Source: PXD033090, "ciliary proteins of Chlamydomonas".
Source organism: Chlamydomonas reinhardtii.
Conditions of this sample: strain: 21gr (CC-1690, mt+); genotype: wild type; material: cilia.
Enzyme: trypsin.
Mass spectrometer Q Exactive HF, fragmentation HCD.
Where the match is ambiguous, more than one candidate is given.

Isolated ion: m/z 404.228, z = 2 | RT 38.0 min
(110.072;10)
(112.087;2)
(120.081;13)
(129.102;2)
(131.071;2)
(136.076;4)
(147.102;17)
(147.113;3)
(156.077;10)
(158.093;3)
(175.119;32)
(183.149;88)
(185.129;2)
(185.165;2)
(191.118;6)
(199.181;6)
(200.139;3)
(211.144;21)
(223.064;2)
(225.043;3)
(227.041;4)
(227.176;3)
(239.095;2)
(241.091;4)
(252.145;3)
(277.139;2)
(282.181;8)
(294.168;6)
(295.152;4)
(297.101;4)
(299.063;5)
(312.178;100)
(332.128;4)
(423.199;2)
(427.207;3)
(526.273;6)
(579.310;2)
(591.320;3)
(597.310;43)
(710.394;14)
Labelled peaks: 110.072 imm H, 112.087 imm R-NH3, 158.093 y1-NH3, 175.119 y1, 183.149 a2, 185.129 internal IA, 211.144 b2, 282.181 b3, 294.168 y2-H2O, 295.152 y2-NH3, 312.178 y2, 423.199 internal AVDH, 427.207 y3, 526.273 y4, 597.310 y5, 710.394 y6
Top hit: PIAVDHR, probability 0.99
PTMs: none | Formula: C35H58N12O10 | Calculated monoisotopic mass: 806.4399 Da | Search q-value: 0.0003 | Cleavage: one end was not made by the enzyme | Order not fixed by the main ion series: none